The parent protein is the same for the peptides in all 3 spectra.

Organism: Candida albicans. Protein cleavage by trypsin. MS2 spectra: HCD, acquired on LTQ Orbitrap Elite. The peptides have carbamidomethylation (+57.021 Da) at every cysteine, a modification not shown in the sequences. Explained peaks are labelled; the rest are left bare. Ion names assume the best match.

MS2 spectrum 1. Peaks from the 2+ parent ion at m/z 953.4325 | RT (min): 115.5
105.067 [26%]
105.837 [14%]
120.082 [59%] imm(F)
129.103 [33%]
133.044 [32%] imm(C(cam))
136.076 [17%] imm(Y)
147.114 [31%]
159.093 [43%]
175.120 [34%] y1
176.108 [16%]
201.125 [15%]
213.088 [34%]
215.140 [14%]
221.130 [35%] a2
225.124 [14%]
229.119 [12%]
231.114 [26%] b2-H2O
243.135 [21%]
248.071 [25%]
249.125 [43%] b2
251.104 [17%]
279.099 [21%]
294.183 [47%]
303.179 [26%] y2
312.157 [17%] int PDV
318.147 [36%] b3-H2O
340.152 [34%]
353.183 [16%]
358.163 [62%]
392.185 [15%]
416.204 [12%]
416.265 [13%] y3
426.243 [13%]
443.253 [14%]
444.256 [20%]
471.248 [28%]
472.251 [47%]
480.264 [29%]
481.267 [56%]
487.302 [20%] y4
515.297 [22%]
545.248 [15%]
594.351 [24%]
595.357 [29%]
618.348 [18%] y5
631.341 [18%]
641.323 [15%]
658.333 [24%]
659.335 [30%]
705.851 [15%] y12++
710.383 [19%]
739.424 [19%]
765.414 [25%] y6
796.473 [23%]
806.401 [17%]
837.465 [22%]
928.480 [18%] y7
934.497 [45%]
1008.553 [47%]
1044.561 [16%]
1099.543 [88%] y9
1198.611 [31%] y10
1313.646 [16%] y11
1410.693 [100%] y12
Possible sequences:
  FTSCPDVGNYFMAIQR: very likely

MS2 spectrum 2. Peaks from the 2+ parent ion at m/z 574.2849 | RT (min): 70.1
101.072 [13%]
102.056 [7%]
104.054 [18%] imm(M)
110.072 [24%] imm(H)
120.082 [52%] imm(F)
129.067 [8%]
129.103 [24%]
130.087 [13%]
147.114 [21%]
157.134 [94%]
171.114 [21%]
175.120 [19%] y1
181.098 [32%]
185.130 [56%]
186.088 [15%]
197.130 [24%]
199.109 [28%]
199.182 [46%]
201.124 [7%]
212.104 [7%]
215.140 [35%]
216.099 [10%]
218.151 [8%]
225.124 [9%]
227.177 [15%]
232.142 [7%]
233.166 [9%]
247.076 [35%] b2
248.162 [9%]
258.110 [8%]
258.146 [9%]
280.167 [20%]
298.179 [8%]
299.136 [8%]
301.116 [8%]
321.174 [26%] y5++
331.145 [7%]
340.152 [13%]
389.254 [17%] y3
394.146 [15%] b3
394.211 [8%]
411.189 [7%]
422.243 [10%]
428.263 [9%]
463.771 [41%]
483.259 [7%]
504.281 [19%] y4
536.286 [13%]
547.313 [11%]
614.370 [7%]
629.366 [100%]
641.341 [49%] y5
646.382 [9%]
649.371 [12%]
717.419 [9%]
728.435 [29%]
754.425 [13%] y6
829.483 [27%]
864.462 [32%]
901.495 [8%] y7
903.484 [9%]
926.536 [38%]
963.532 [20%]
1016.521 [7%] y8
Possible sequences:
  MDFIHDTIR: near certain
Looks chimeric with: AIVSQLNFQK, 2+, precursor 574.33. Ions: y1 147.114, b2 185.130, y3 422.243, y4 536.286, y5 649.371, y7 864.462, y8 963.532

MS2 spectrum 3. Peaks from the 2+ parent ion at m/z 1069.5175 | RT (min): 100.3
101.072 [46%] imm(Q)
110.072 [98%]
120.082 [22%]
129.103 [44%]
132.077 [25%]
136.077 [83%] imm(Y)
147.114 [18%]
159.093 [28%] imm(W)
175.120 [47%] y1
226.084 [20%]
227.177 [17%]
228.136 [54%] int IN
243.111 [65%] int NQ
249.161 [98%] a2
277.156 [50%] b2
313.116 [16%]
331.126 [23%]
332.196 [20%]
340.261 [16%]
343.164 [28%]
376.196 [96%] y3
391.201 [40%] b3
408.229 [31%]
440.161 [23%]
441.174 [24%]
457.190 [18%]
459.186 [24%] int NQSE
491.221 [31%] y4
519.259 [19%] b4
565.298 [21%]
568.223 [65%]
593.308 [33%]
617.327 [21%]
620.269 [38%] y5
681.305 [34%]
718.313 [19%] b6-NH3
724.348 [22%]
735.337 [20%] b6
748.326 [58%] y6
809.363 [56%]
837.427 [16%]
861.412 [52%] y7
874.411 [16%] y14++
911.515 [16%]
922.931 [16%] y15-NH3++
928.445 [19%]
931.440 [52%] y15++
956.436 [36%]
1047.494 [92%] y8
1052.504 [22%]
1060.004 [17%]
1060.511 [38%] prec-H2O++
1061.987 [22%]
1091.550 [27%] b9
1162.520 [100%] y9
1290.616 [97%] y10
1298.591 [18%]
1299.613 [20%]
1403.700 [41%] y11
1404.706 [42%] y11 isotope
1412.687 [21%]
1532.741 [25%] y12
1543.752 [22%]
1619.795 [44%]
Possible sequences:
  YINQSEIKDWLQEDSNR: near certain

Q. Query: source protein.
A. Ubiquinone biosynthesis O-methyltransferase, mitochondrial (COQ3, O93995).

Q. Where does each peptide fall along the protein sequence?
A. MDFIHDTIR (80-88), YINQSEIKDWLQEDSNR (272-288), FTSCPDVGNYFMAIQR (310-325).

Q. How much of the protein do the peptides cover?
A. Together they cover 42 out of 327 residues (13%).